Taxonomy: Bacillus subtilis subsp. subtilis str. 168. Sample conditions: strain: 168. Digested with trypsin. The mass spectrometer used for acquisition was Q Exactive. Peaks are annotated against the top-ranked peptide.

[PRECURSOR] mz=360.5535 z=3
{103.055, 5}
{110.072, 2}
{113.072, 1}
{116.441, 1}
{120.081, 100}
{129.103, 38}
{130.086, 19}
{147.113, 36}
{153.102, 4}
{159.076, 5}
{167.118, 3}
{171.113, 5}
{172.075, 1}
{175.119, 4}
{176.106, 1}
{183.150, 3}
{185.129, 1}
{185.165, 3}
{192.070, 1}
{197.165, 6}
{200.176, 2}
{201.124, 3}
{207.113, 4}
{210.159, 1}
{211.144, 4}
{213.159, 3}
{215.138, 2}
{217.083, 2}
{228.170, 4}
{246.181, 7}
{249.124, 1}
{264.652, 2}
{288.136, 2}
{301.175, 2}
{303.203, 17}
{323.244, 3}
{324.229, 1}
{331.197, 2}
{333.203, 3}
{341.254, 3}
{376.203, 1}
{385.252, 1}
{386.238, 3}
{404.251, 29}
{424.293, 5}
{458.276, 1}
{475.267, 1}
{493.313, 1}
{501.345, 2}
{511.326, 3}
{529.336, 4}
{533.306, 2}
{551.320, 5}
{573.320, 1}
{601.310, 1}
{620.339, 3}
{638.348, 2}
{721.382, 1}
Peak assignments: y1 +K (147.11) | y2 +V (246.18) | y3 +G (303.20) | y4 +T (404.25) | y5 +F (551.32) | y6 +S (638.35) | b2 +KV (228.17) | b3 +L (341.25) | b5 +TS (529.34) | y1-H2O (129.10) | y1-NH3 (130.09) | y4-H2O (386.24) | y5-H2O (533.31) | y6-H2O (620.34) | y7-H2O (721.38) | b2-H2O (210.16) | b2-NH3 (211.14) | b3-H2O (323.24) | b3-NH3 (324.23) | b4-H2O (424.29) | b5-H2O (511.33) | a2 (200.18) | TG internal (159.08) | VL-CO internal (185.17) | VL internal (213.16) | LT internal (215.14) | FT internal (249.12) | immonium F (120.08)
Best hit: KVLTSFTGVK
Confidence: confident
Theoretical neutral mass: 1078.6386 Da; Precursor error: +0.0 ppm; Explained intensity: 82%; Source protein: UDP-N-acetylmuramoylalanine--D-glutamate ligase (murD, Q03522); Precursor neutral mass: 1078.639 Da